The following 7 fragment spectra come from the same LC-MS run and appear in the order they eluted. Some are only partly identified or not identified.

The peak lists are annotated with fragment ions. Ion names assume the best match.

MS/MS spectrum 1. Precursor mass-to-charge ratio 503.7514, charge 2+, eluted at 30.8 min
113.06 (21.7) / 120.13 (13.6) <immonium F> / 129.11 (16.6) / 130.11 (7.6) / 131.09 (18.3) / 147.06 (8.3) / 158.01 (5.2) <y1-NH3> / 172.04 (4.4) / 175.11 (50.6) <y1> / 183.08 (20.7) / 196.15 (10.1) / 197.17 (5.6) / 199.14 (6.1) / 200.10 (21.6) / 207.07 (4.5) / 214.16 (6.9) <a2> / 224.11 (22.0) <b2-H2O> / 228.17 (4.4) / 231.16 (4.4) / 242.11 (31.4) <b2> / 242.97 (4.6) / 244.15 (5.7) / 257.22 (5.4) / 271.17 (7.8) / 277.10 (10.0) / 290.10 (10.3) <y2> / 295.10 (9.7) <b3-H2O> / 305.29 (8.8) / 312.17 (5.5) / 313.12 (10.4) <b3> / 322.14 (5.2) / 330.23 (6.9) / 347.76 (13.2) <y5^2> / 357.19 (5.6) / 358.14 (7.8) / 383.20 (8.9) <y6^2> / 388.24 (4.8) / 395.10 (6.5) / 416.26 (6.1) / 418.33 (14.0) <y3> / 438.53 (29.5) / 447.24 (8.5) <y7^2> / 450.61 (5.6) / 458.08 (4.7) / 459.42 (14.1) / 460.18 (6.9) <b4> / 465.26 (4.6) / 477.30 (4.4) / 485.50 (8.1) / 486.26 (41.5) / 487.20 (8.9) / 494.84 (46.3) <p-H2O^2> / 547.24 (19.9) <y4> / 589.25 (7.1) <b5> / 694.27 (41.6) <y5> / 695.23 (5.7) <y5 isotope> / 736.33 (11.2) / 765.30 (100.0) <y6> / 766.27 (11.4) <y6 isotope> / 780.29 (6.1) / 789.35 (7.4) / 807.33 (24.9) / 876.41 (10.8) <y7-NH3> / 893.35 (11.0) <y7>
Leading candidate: (+42.01)-AQAFEKDR [high]

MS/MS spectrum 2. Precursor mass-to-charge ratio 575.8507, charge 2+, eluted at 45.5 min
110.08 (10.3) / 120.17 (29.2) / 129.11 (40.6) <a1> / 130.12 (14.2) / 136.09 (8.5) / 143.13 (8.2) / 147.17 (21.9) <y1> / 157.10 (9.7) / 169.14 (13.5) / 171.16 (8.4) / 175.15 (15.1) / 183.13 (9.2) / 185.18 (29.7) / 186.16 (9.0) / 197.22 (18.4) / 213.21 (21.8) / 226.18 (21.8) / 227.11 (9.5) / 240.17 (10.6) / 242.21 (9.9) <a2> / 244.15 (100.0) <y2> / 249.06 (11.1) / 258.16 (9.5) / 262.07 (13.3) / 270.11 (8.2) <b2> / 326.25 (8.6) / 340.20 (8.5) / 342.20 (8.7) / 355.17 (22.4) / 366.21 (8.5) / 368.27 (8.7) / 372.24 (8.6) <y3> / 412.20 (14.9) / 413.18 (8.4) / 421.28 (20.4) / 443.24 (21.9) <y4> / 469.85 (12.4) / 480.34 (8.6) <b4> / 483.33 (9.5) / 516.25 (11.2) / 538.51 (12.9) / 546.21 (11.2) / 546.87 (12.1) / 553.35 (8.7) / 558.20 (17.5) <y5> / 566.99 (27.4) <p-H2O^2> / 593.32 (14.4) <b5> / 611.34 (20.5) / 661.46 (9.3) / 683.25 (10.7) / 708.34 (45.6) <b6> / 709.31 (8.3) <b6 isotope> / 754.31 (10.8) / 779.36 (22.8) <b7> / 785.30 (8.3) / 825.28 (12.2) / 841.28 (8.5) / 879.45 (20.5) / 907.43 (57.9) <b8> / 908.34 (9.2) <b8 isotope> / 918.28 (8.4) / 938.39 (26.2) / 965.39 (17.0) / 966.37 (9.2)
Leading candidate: RIPILN(+0.98)AQPK [very high]

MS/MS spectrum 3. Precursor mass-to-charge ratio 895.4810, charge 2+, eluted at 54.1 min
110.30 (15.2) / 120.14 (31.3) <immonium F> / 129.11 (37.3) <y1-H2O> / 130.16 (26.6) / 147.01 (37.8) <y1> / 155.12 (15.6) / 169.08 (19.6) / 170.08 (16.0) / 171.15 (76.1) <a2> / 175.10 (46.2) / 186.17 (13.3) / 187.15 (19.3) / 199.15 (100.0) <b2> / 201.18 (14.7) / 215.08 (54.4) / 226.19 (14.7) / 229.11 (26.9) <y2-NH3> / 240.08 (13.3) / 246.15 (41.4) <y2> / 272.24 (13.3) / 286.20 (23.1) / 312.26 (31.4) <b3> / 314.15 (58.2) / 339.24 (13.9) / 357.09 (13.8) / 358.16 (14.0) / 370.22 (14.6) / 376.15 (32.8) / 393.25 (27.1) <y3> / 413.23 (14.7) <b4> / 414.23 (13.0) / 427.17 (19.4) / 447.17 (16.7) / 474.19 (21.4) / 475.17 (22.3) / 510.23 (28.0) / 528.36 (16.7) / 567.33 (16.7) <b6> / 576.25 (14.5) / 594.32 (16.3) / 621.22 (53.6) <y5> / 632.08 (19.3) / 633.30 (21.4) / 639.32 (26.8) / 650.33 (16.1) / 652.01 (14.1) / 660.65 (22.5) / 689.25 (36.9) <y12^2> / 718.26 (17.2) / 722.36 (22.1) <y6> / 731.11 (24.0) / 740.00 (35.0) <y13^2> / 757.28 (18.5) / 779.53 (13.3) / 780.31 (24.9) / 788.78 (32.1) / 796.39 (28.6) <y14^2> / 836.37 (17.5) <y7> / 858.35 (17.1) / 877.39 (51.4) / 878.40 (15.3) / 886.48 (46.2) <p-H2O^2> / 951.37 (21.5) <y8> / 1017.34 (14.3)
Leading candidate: VVLTGPSK(+57.02)DNTPMFVK [moderate]

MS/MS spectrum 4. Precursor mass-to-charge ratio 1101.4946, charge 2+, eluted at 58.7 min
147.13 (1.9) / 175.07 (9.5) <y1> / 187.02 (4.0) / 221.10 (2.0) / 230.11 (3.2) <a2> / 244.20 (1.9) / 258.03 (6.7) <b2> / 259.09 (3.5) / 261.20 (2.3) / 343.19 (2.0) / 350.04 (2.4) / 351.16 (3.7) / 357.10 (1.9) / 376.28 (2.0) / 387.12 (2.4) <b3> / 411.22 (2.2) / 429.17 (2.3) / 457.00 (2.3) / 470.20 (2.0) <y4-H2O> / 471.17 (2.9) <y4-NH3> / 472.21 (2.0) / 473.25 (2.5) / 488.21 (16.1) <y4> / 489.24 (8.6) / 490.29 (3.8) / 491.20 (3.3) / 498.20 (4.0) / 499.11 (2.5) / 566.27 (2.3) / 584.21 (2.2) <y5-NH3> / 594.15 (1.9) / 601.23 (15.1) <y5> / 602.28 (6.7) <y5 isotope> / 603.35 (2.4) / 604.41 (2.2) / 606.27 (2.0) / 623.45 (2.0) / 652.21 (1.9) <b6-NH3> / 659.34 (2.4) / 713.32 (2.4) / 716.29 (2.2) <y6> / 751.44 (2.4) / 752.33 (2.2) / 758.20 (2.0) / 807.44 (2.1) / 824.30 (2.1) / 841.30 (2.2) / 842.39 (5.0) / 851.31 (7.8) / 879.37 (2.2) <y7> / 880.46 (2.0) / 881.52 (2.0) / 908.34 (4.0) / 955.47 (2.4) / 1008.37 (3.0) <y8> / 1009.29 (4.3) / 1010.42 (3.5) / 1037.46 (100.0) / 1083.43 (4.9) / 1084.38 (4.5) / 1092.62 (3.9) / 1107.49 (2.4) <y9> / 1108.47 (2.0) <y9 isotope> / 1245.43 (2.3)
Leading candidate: AWENPAQC(+57.02)HVEYDIPTDR picked at isotope +1 [very high]

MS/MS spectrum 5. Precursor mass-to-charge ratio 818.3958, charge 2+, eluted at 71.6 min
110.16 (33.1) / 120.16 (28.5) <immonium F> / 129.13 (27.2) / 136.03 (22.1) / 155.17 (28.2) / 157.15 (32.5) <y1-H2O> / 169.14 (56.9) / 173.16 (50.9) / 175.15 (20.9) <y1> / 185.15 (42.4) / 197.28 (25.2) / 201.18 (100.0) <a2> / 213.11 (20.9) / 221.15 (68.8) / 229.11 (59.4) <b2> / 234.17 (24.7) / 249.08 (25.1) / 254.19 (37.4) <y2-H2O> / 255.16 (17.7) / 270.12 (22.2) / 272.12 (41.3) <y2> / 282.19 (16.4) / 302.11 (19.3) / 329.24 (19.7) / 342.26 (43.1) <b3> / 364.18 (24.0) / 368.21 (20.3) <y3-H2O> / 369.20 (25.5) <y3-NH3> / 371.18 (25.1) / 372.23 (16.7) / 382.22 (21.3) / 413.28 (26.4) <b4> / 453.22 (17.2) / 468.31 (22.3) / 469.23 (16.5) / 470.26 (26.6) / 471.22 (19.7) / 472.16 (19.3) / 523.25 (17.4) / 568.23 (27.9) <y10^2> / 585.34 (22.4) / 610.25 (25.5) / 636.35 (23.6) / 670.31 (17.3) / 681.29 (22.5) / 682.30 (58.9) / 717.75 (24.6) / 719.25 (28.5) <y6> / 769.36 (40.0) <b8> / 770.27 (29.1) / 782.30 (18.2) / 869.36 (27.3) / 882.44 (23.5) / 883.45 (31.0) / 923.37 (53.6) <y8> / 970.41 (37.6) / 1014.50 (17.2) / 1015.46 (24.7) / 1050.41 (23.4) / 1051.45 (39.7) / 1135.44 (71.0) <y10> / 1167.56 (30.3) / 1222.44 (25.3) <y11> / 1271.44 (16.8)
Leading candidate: DIIASPDGFGFENPR picked at isotope +1 [very high]

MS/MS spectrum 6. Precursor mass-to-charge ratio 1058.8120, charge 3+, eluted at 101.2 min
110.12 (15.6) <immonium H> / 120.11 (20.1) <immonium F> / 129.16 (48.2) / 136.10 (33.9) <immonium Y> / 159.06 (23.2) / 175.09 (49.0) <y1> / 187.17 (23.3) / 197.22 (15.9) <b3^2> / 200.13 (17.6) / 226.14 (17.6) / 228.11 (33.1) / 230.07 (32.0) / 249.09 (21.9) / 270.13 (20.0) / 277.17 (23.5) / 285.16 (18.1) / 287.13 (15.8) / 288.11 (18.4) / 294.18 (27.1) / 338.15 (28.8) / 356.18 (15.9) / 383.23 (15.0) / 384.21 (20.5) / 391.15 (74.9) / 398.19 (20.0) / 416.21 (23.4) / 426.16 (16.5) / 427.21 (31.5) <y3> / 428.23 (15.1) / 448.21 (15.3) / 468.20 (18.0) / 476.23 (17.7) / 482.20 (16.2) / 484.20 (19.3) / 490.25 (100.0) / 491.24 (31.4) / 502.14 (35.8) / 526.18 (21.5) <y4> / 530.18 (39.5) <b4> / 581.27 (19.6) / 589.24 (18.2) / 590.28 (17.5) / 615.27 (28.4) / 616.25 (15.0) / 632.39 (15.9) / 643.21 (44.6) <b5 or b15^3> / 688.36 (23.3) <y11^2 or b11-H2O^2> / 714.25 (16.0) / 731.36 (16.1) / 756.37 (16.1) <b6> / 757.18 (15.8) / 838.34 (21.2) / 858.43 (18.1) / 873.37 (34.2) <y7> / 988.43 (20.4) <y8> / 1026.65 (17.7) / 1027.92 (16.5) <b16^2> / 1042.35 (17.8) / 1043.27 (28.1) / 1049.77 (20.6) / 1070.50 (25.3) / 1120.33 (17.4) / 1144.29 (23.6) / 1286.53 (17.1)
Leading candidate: YDNHLLEDYTEEEFKQMDSFIVHDR picked at isotope +1 [high]

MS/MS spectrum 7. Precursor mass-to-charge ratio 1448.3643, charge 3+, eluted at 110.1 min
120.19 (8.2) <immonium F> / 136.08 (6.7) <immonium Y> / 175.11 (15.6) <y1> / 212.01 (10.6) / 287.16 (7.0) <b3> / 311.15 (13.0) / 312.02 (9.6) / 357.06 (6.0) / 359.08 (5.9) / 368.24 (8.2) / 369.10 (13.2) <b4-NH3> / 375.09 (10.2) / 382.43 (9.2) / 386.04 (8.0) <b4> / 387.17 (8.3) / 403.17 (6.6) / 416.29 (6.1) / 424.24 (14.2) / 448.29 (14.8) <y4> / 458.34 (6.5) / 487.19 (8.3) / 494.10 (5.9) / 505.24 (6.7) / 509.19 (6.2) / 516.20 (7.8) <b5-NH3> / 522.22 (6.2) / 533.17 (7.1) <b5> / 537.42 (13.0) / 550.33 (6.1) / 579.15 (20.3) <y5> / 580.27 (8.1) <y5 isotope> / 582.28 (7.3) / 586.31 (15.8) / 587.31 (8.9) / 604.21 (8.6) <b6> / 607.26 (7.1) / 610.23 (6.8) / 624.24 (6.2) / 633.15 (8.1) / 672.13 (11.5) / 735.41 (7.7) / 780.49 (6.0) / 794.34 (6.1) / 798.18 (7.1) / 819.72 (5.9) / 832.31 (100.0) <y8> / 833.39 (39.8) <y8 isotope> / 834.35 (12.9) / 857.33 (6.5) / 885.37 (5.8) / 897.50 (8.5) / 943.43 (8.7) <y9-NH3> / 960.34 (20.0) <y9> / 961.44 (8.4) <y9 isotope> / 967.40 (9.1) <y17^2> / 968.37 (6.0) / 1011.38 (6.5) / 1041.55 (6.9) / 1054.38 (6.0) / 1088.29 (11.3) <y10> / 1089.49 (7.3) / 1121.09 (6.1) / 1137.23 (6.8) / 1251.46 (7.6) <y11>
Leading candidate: QASVFAPNVLILDQNM(+15.99)TPSAFFPSSYFTYQQPGVMSADR picked at isotope +2 [moderate] / QASVFAPN(+0.98)VLILDQNM(+15.99)TPSAFFPSSYFTYQQPGVMSADR picked at isotope +1 [very low]
Deamidation and a 13C precursor both add about 1 Da.

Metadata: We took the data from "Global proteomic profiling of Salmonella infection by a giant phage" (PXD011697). Taxonomy: Salmonella phage SPN3US. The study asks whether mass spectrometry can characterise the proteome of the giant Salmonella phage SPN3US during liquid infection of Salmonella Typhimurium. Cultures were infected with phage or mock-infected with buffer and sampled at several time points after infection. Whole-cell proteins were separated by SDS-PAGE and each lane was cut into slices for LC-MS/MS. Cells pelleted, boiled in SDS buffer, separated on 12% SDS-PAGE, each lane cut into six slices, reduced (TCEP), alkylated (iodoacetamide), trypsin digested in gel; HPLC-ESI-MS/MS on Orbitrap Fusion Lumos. Sample conditions: material: cells; medium: M9CA medium with glucose. The proteins were cleaved with trypsin. The mass spectrometer used for acquisition was Orbitrap Fusion Lumos. Expect fragment mass errors of up to 0.5 m/z.